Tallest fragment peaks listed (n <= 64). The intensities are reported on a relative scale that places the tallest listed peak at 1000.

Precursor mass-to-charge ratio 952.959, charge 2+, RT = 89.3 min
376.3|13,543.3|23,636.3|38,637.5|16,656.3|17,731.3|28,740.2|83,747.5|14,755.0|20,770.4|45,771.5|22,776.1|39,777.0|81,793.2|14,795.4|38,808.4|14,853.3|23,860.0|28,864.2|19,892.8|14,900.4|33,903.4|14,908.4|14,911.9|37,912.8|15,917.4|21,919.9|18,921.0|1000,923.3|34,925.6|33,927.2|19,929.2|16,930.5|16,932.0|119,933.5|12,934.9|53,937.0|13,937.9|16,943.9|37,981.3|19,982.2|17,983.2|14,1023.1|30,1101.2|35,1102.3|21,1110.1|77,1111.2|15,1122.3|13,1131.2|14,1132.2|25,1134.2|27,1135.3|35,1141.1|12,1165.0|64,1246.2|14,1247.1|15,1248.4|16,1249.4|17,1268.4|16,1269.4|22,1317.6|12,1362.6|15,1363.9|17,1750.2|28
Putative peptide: [TMT6plex]-MYTDIQEPM[Oxidation]FSAAR (confidence 0.90)
PTMs: a TMT 6/10/11-plex tag on the N-terminus and oxidation on M9
Monoisotopic mass: 1903.9011 Da
Intensity explained: 10%
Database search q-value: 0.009
From protein: Ubiquilin-4 (UBQLN4, Q9NRR5)
Location: 285-298
Species: Homo sapiens
Observed mass: 1903.903 Da
Stretches of unproven order: M1-D4, Q6-E7, P8-R14
Fragment ions:
795.4 → y7
740.2 → b4
853.3 → b5
777.0 → y7-H2O
943.9 → parent-H2O++

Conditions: This sample is of Homo sapiens origin. Experimental condition: run type: fraction series; material: hiPSC-derived pancreatic endocrine cells and adult pancreatic islets (mixed in TMT pool); extract: basic pH reversed-phase peptide fraction. Enzymatic digestion was performed using trypsin. Spectra from Orbitrap Fusion, fragmentation method CID. Low-resolution MS/MS; allow 0.5 m/z on fragment masses.